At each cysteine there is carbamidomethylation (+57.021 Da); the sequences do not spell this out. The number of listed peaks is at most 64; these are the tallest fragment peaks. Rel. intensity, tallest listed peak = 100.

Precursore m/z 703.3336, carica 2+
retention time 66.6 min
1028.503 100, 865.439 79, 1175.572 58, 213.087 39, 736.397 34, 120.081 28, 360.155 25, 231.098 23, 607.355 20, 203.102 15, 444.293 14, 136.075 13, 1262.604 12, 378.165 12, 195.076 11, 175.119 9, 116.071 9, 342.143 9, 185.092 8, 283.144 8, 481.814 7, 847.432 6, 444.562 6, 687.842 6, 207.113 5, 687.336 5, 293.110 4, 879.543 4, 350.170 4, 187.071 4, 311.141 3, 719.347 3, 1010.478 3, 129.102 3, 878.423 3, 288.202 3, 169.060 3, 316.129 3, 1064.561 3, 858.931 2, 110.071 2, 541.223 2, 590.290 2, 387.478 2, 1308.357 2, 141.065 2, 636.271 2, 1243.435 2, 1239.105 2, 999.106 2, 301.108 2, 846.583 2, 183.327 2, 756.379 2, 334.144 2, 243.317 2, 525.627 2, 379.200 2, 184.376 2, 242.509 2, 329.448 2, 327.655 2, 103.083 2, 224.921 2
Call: [Acetyl]-TSFYEEYGVIR, probability 99%
Modified residues: acetylation on the N-terminus
Formula: C65H92N14O21
Monoisotopic mass: 1404.6561 Da
Source protein: GDH/6PGL endoplasmic bifunctional protein (H6PD, O95479)
Residues: 251-261
Species: Homo sapiens
Measured neutral mass: 1404.653 Da
Labelled peaks: 116.071 = a(1) | 120.081 = imm(F) | 136.075 = imm(Y) | 175.119 = y(1) | 203.102 = a(2) | 213.087 = b(2)-H2O | 231.098 = b(2) | 283.144 = internal FY-CO | 288.202 = y(2) | 293.110 = internal YE | 311.141 = internal FY | 350.170 = a(3) | 360.155 = b(3)-H2O | 378.165 = b(3) | 444.293 = y(4) | 541.223 = b(4) | 607.355 = y(5) | 736.397 = y(6) | 847.432 = y(7)-H2O | 865.439 = y(7) | 1028.503 = y(8) | 1175.572 = y(9) | 1262.604 = y(10)

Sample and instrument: The sample under study is from Homo sapiens. Cleavage enzyme: trypsin. Acquired with HCD fragmentation.